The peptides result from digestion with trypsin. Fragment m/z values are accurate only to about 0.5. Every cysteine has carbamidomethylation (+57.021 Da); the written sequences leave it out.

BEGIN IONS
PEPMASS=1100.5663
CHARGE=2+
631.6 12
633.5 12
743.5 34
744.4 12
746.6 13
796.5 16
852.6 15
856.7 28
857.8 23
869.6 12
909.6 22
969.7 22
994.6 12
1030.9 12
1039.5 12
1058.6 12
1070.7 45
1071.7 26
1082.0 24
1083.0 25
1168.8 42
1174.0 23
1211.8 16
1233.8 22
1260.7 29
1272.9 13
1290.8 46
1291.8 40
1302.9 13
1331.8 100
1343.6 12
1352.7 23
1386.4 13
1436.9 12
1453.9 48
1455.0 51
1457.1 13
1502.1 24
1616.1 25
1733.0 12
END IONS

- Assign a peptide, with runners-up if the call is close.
  DNELLNGIYSSSYIYSLLK[Label:13C(6)15N(2)] (very high, 99%)

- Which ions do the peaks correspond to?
  y_5 (631.6) | b_8-NH3 (852.6) | b_8 (869.6) | y_8 (994.6) | y_9 (1082.0) | y_10 (1168.8) | y_11 (1331.8) | b_13 (1457.1) | y_13 (1502.1) | y_14 (1616.1) | b_15 (1733.0)

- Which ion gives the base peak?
  That's y_11 at m/z 1331.8, in other words the last 11 residues (YSSSYIYSLLK), charge 1+.

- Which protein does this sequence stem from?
  Uncharacterized protein (NWMN_0335, A0A0H3KEA1), residues 157 to 175.

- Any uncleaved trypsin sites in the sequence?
  No site was missed.

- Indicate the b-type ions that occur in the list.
  b8, b13 and b15.